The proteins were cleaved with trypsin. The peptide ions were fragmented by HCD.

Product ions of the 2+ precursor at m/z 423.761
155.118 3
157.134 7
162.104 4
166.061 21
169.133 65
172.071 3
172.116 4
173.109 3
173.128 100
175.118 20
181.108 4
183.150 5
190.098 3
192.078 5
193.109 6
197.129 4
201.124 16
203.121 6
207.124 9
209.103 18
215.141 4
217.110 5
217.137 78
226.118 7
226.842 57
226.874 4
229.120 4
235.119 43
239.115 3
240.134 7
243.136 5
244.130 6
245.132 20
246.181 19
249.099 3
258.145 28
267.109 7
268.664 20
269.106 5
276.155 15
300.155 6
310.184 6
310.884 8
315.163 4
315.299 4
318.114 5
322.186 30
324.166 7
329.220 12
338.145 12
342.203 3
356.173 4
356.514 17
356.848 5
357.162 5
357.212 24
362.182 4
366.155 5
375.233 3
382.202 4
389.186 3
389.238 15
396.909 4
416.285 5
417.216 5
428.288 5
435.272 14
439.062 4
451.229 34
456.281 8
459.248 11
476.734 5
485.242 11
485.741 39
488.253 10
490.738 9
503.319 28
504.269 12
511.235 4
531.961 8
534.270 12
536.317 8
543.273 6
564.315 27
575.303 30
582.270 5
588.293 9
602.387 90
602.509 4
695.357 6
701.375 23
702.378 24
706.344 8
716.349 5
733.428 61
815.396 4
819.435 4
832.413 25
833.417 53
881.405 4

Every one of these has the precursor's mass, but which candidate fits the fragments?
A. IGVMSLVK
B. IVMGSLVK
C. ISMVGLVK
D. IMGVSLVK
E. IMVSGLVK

E (IMVSGLVK). Per candidate, the matched b and y ions number 3 for A, 4 for B, 5 for C, 5 for D and 7 for E.

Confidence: 99%
Annotation:
217.137: a2
226.118: internal VSG-H2O
240.134: internal SGL-H2O
244.130: internal VSG
245.132: b2
246.181: y2
258.145: internal SGL
357.212: internal VSGL
416.285: y4
488.253: b5
503.319: y5
602.387: y6
733.428: y7
Looks chimeric with: IAHELMADLEK (3+, m/z 423.89): y2 276.155, b3 322.186, y3 389.238, b4 451.229, y4 504.269, b5 564.315, y5 575.303, b6 695.357, y6 706.344